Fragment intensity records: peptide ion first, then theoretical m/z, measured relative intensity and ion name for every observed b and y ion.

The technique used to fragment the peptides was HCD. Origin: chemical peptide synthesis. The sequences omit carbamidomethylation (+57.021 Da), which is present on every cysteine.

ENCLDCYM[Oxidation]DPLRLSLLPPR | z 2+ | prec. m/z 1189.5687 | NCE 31
| 175.119 | 4.21 | <y1>
| 272.172 | 1.49 | <y2>
| 369.224 | 31.27 | <y3>
| 404.123 | 2.22 | <b3>
| 482.309 | 1.93 | <y4>
| 581.377 | 100.00 | <y10++>
| 595.393 | 1.45 | <y5>
| 632.234 | 2.16 | <b5>
| 682.425 | 1.53 | <y6>
| 795.509 | 1.51 | <y7>
| 873.955 | 37.94 | <y14++>
| 955.328 | 1.42 | <b7>
| 1161.747 | 67.87 | <y10>
| 1217.391 | 7.95 | <b9>

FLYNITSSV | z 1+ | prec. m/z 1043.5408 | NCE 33
| 118.086 | 0.78 | <y1>
| 205.118 | 11.84 | <y2>
| 261.160 | 100.00 | <b2>
| 292.150 | 3.23 | <y3>
| 393.198 | 6.36 | <y4>
| 424.223 | 38.06 | <b3>
| 506.282 | 1.68 | <y5>
| 538.266 | 52.49 | <b4>
| 620.325 | 1.61 | <y6>
| 651.350 | 27.95 | <b5>
| 752.398 | 5.01 | <b6>
| 839.430 | 1.40 | <b7>

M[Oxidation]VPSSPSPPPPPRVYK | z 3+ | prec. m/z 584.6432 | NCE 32
| 147.113 | 1.21 | <y1>
| 247.111 | 26.05 | <b2>
| 344.164 | 1.77 | <b3>
| 380.229 | 5.88 | <y6++>
| 428.756 | 26.98 | <y7++>
| 431.196 | 1.91 | <b4>
| 477.282 | 42.99 | <y8++>
| 518.228 | 8.74 | <b5>
| 525.808 | 100.00 | <y9++>
| 569.324 | 5.28 | <y10++>
| 617.851 | 12.83 | <y11++>
| 661.367 | 11.93 | <y12++>
| 662.398 | 6.31 | <y5>
| 702.313 | 10.04 | <b7>
| 704.883 | 3.35 | <y13++>
| 753.409 | 63.72 | <y14++>
| 759.451 | 30.74 | <y6>
| 856.504 | 78.52 | <y7>
| 953.557 | 64.99 | <y8>
| 1050.609 | 45.31 | <y9>
| 1137.641 | 8.69 | <y10>
| 1234.694 | 11.07 | <y11>
| 1321.726 | 2.17 | <y12>
| 1408.758 | 3.42 | <y13>